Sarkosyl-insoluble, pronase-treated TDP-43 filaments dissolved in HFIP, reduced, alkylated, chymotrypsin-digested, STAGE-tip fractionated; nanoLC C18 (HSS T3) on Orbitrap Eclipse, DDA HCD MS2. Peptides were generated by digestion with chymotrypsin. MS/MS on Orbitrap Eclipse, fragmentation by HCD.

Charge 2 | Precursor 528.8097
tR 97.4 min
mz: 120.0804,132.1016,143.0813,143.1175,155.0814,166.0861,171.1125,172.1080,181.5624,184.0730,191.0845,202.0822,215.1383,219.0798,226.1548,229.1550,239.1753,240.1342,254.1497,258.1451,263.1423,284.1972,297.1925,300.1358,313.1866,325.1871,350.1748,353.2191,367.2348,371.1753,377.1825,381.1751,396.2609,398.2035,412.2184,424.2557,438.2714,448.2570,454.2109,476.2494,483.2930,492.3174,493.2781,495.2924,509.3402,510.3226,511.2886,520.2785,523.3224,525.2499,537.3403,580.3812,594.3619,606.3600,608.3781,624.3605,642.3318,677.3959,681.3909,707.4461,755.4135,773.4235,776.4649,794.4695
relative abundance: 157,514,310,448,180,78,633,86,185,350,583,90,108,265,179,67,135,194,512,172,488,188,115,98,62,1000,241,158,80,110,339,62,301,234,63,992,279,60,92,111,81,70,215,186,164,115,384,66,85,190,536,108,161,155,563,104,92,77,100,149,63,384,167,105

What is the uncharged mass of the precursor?
First m/z − 1.00728, then × 2: 1055.605 Da.

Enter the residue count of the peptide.
It contains 11 residues.

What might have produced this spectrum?
VALPGVAVSML
Conf.: 99%

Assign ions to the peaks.
132.1016 y1
143.1175 a2
171.1125 b2
240.1342 internal AVS-H2O
254.1497 internal PGV
258.1451 internal AVS
263.1423 y2
284.1972 b3
325.1871 internal PGVA
350.1748 y3
367.2348 internal LPGV
424.2557 internal PGVAV
438.2714 b5
511.2886 internal PGVAVS
520.2785 y5
537.3403 b6
580.3812 a7
608.3781 b7
707.4461 b8
755.4135 y8-H2O
773.4235 y8
776.4649 b9-H2O